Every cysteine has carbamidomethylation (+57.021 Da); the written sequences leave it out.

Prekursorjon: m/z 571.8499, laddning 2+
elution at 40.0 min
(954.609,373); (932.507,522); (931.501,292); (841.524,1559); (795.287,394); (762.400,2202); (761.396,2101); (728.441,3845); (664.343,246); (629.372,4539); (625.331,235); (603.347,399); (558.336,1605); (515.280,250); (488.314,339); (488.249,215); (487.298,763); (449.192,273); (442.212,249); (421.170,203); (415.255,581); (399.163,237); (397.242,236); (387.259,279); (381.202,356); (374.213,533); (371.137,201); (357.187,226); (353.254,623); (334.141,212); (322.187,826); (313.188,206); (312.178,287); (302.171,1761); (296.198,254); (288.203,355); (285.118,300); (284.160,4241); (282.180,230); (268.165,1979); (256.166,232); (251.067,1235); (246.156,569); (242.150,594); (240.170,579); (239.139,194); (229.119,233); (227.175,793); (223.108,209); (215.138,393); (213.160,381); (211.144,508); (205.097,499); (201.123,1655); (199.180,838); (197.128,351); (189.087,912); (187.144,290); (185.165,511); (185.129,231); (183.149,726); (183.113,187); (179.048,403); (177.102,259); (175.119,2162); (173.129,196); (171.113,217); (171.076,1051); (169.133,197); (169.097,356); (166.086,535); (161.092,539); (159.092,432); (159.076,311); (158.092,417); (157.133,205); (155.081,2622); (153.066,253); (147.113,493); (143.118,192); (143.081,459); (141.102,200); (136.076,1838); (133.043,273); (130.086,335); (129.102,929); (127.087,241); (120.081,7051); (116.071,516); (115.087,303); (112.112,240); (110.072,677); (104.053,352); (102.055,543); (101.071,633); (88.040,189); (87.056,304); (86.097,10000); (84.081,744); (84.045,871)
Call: STLLVAALQAR - 0.99
Chemical formula: C50H91N15O15
Error: +2.9 ppm
Matched intensity: 52%
Measured neutral mass: 1141.685 Da
Residues whose order the peaks leave open: S1-T2
Fragment matches: 175.119: y1 | 246.156: y2 | 374.213: y3 | 487.298: y4 | 558.336: y5 | 629.372: y6 | 728.441: y7 | 841.524: y8 | 954.609: y9 | 189.087: b2 | 302.171: b3 | 415.255: b4 | 158.092: y1-NH3 | 357.187: y3-NH3 | 171.076: b2-H2O | 284.160: b3-H2O | 397.242: b4-H2O | 161.092: a2 | 387.259: a4 | 115.087: internal-AA-CO | 143.081: internal-AA | 143.118: internal-VA-CO | 157.133: internal-AL-CO | 171.113: internal-VA | 185.129: internal-AL | 185.165: internal-LV-CO | 187.144: internal-TL-CO | 197.128: internal-TL-H2O | 199.180: internal-LL-CO | 213.160: internal-LV | 215.138: internal-TL | 227.175: internal-LL | 242.150: internal-LQ | 256.166: internal-AAL | 313.188: internal-ALQ | 84.045: imm. Q-NH3 | 86.097: imm. L/I | 101.071: imm. Q

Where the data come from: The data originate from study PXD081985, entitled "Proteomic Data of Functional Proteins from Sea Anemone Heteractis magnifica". Sample details: organism: Heteractis magnifica; material: tentacle tissue. Proteolysis: trypsin. Precursors were fragmented using HCD; instrument: Q Exactive.